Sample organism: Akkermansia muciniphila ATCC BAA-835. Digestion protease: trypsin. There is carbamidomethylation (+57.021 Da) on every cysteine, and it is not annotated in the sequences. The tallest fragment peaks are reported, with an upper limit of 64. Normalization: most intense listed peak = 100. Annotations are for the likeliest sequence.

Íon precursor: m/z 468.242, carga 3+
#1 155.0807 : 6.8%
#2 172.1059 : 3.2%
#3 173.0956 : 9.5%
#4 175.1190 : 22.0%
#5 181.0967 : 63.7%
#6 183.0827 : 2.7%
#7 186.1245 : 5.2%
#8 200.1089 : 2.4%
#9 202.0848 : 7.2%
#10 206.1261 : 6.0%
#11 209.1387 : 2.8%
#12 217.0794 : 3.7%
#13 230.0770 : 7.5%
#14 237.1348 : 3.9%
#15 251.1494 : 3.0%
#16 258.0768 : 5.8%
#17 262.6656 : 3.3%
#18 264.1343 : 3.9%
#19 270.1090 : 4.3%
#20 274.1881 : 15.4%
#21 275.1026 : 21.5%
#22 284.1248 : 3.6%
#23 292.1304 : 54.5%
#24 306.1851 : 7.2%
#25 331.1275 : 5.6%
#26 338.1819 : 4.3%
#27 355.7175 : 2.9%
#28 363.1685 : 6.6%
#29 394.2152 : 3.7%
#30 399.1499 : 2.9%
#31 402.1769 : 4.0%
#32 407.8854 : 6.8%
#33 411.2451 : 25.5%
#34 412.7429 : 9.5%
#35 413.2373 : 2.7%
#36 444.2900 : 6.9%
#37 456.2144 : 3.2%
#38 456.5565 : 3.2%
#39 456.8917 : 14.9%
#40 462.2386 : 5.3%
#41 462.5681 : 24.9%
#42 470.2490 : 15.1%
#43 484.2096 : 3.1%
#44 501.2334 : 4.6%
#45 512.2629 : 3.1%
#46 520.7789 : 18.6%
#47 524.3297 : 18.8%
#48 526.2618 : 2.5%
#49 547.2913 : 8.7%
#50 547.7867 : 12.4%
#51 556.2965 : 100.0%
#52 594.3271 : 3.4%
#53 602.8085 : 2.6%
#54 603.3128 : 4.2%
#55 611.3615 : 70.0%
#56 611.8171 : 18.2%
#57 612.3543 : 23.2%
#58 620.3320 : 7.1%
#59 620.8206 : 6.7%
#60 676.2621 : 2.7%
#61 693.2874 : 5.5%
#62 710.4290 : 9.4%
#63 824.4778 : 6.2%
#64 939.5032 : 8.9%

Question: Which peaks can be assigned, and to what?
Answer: 175.1190 [y1 +R], 274.1881 [y2 +V], 411.2451 [y3 +H], 206.1261 [y3 2+], 524.3297 [y4 +L], 262.6656 [y4 2+], 611.3615 [y5 +S], 306.1851 [y5 2+], 710.4290 [y6 +V], 355.7175 [y6 2+], 824.4778 [y7 +N], 412.7429 [y7 2+], 939.5032 [y8 +D], 470.2490 [y8 2+], 520.7789 [y9 2+ +T], 556.2965 [y10 2+ +A], 620.3320 [y11 2+ +Q], 292.1304 [b2 +YQ], 363.1685 [b3 +A], 693.2874 [b6 +TDN], 394.2152 [y3-NH3], 594.3271 [y5-NH3], 512.2629 [y9-NH3 2+], 547.2913 [y10-H2O 2+], 547.7867 [y10-NH3 2+], 611.8171 [y11-NH3 2+], 275.1026 [b2-NH3], 676.2621 [b6-NH3], 264.1343 [a2], 462.2386 [precursor-H2O 3+], 462.5681 [precursor-NH3 3+], 209.1387 [int. HV-CO], 230.0770 [int. DN], 237.1348 [int. HV], 251.1494 [int. LH], 331.1275 [int. TDN], 338.1819 [int. SLH]

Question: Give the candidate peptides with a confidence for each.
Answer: YQATDNVSLHVR [very high]